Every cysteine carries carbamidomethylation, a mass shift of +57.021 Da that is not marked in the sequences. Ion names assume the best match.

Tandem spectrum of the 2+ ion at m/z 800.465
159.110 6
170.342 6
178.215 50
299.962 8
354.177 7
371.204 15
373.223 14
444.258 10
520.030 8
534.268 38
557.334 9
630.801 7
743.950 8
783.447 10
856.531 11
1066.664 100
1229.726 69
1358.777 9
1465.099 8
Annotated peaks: 354.18 is b2-NH3, 371.20 is b2, 373.22 is y3, 444.26 is y4, 534.27 is b3, 856.53 is y8, 1066.66 is y10, 1229.73 is y11
Best candidate: K(gg)QYPISLVLAPTR (very strong, 99%)
Chemical formula: C73H122N20O20
Intensity explained: 68%
Backbone bonds with an ion: 5 of 12
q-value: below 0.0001
Measured neutral mass: 1598.915 Da

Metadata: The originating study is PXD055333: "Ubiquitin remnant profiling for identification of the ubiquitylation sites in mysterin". Taxonomy: Homo sapiens. Conditions of this sample: strain: HEK293T; material: cells; genotype: mysterin wild type overexpression; extract: K-ε-GG ubiquitin remnant peptide enrichment. Digestion protease: trypsin. Acquisition: HCD on Orbitrap Fusion Lumos.